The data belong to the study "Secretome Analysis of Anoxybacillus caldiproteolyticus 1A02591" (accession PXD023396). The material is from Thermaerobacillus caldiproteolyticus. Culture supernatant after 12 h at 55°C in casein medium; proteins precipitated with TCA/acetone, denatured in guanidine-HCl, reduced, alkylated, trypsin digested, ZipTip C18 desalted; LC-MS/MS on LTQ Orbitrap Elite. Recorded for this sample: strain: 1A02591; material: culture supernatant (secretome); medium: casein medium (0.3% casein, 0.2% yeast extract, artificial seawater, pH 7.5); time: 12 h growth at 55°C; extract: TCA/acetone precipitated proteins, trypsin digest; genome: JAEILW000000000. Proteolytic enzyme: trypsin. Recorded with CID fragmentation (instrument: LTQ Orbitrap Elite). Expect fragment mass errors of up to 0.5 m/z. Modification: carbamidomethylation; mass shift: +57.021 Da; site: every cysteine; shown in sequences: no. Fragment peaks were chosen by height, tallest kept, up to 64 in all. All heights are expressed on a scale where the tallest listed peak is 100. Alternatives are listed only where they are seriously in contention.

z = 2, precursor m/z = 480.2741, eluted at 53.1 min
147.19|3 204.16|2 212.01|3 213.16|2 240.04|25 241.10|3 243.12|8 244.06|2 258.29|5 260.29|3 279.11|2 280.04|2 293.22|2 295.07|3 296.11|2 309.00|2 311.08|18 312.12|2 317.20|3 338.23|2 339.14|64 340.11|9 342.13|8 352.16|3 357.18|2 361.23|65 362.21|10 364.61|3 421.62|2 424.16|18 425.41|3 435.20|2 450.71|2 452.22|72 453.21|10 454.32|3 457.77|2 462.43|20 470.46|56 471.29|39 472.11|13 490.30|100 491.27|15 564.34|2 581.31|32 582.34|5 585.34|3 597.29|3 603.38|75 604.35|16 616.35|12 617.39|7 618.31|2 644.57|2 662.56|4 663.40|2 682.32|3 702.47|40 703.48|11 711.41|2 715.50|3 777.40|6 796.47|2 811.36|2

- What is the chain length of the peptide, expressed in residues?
  It has 8 residues.

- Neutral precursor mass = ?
  958.534 Da, from (m/z − 1.00728) × 2.

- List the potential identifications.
  1. EQVLETLK, near certain

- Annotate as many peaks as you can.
  490.30 [y4] | 603.38 [y5] | 452.22 [b4-H2O] | 361.23 [y3] | 339.14 [b3-H2O] | 702.47 [y6] | 581.31 [b5-H2O] | 240.04 [b2-H2O] | 604.35 [y5 13C] | 491.27 [y4 13C] | 703.48 [y6 13C] | 362.21 [y3 13C] | 243.12 [y2-NH3] | 682.32 [b6-H2O] | 585.34 [y5-H2O] | 260.29 [y2] | 147.19 [y1] | 357.18 [b3] | 796.47 [b7-NH3]